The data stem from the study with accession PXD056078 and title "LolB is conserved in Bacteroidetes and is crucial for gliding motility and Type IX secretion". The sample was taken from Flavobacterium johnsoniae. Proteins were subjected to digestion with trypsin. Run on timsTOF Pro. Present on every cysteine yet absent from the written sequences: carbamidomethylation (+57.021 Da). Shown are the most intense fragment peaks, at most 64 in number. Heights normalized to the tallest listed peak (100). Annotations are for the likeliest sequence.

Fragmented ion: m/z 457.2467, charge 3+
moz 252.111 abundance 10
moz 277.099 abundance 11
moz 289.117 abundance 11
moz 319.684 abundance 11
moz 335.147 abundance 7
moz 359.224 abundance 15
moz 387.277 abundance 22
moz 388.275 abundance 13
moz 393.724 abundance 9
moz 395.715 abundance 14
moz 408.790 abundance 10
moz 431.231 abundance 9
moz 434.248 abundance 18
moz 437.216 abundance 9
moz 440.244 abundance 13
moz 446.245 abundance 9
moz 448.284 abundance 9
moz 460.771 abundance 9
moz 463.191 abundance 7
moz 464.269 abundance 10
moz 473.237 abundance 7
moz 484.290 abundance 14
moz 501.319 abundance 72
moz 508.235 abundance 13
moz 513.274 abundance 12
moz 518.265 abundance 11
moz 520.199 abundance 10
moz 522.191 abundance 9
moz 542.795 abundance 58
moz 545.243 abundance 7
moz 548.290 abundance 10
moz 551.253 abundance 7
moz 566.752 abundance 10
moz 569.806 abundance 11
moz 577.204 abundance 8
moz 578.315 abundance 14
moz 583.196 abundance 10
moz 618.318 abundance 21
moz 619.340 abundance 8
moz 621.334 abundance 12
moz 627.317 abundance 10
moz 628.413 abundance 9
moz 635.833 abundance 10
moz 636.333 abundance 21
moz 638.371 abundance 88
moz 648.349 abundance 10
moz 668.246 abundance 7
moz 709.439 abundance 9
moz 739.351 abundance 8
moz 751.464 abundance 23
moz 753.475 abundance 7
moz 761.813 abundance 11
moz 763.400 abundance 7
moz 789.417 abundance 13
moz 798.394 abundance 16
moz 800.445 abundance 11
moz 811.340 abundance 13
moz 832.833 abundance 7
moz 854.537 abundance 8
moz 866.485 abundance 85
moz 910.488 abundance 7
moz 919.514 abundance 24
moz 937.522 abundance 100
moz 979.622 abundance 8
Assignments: 387.277: y3 +VLR | 501.319: y4 +N | 638.371: y5 +H | 319.684: y5²⁺ | 751.464: y6 +L | 866.485: y7 +D | 937.522: y8 +A | 542.795: y9²⁺ +F | 578.315: y10²⁺ +A | 635.833: y11²⁺ +D | 484.290: y4-NH3 | 919.514: y8-H2O | 569.806: y10-NH3²⁺ | 627.317: y11-NH3²⁺ | 252.111: internal-HN | 437.216: internal-ADLH
Sequences that fit:
#1 VDAFADLHNVLR (confidence 99%)
Formula: C61H96N18O18 | Calculated monoisotopic mass: 1368.7150 Da | Error: +2.4 ppm | Bond coverage: 9 of 11 | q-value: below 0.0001 | Organism: Flavobacterium johnsoniae | Precursor neutral mass: 1368.718 Da | Residues whose order the peaks leave open: V10-R12